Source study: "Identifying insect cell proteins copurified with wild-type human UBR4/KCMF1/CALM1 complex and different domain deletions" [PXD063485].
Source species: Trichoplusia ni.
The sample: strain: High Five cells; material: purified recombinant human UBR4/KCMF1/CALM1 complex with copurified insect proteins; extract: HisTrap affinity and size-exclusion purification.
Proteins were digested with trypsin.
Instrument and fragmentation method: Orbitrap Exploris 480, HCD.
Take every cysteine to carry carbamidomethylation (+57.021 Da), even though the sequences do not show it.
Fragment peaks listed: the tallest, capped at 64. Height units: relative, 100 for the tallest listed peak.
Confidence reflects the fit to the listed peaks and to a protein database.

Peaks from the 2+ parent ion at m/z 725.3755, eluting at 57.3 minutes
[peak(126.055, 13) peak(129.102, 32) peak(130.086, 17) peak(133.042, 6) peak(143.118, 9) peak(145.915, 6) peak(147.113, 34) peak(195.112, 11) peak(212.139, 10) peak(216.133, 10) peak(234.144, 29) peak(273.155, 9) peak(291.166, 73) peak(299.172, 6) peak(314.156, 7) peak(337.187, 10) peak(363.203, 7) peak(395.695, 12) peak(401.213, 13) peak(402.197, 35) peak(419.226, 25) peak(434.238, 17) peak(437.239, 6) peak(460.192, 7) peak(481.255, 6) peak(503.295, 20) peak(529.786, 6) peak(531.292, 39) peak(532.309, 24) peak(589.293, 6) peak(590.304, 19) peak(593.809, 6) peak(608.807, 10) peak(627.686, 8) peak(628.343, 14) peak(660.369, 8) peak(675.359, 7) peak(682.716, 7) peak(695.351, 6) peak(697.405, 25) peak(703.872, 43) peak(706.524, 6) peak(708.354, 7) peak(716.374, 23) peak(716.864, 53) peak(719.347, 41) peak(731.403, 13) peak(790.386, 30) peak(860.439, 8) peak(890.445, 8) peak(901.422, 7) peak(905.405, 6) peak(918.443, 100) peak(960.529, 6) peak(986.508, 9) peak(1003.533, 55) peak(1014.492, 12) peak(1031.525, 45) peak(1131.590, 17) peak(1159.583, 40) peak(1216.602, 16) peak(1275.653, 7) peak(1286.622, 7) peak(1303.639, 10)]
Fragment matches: b8 = 918.443 | y3 = 291.166 | a9 = 1003.533 | prec-NH3^2 = 716.864 | b9 = 1031.525 | b6 = 719.347 | b10 = 1159.583 | y4-NH3 = 402.197 | y1 = 147.113 | y1-H2O = 129.102 | b7 = 790.386 | y2 = 234.144 | y4 = 419.226 | y5 = 532.309 | prec-H2O^2 = 716.374 | b5 = 590.304 | y1-NH3 = 130.086 | a10 = 1131.590 | b11 = 1216.602 | y4-H2O = 401.213 | y7 = 731.403 | b9-NH3 = 1014.492 | b7^2 = 395.695 | b11^2 = 608.807 | b12 = 1303.639 | y2-H2O = 216.133 | y3-H2O = 273.155 | y6 = 660.369 | a8 = 890.445 | y8 = 860.439 | b8-NH3 = 901.422 | y12^2 = 675.359 | b4-NH3 = 460.192 | b3 = 314.156 | b12-NH3 = 1286.622 | internal-IQG = 299.172
Candidates:
* (carb)-GGRYLEAQIQGSK 0.80
* something else 0.20
Neutral mass: 1448.736 Da